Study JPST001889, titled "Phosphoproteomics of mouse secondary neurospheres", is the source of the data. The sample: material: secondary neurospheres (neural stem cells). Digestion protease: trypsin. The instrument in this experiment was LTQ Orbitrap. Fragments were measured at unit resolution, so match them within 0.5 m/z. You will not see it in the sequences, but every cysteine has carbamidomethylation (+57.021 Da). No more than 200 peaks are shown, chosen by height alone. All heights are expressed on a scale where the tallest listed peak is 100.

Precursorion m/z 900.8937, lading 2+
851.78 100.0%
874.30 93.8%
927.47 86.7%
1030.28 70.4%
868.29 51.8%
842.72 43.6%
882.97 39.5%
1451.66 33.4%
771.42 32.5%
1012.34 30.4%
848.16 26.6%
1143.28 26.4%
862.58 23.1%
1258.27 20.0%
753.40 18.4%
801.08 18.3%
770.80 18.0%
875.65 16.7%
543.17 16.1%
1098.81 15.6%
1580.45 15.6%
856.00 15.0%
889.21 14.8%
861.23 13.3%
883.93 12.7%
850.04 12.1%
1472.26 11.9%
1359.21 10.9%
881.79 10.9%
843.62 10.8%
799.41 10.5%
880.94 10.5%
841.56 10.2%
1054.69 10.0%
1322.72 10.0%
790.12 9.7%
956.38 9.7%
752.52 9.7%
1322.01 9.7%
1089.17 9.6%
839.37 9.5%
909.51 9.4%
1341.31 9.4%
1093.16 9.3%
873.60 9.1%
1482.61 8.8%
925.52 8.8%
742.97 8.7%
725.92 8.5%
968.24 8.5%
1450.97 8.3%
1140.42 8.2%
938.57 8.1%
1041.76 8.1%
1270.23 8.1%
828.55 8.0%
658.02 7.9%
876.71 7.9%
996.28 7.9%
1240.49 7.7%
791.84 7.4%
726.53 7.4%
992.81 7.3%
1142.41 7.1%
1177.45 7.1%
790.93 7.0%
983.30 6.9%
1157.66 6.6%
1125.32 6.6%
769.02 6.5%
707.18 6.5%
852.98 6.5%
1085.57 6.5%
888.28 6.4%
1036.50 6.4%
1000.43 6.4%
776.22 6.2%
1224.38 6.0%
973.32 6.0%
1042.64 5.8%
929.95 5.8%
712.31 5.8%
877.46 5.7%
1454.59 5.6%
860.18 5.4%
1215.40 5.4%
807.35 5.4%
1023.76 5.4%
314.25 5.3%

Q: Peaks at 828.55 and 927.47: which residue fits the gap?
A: For a gap of 98.92, the match is valine (V), with residue mass 99.07.

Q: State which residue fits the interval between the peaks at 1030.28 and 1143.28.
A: The two peaks differ by 113.00; this matches leucine or isoleucine (L/I), residue mass 113.08.

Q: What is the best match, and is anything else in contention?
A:
  TVQLTDLGVS(+79.97)DLEEDS (0.99)

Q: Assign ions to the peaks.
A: 707.18: y6 | 874.30: y7 | 973.32: y8 | 1030.28: y9 | 1143.28: y10 | 1258.27: y11 | 1359.21: y12 | 543.17: b5 | 771.42: b7 | 828.55: b8 | 927.47: b9 | 1322.72: b12 | 1451.66: b13 | 1580.45: b14 | 776.22: y7-H3PO4 | 1125.32: y10-H2O | 1240.49: y11-H2O | 1454.59: y13-H2O | 753.40: b7-H2O | 909.51: b9-H2O | 996.28: b10-H3PO4 | 1224.38: b12-H3PO4 | 1482.61: b14-H3PO4 | 851.78: p-H3PO4^2

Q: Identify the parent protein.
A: ATP-dependent RNA helicase DDX55 (Ddx55, Q6ZPL9), residues 585 to 600.

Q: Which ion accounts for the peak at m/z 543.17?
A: You are looking at b5 at m/z 543.17, which corresponds to the first 5 residues (TVQLT), charge 1+.

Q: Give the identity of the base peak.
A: The annotation at m/z 851.78 is p-H3PO4^2, which stands for the whole peptide after loss of phosphoric acid.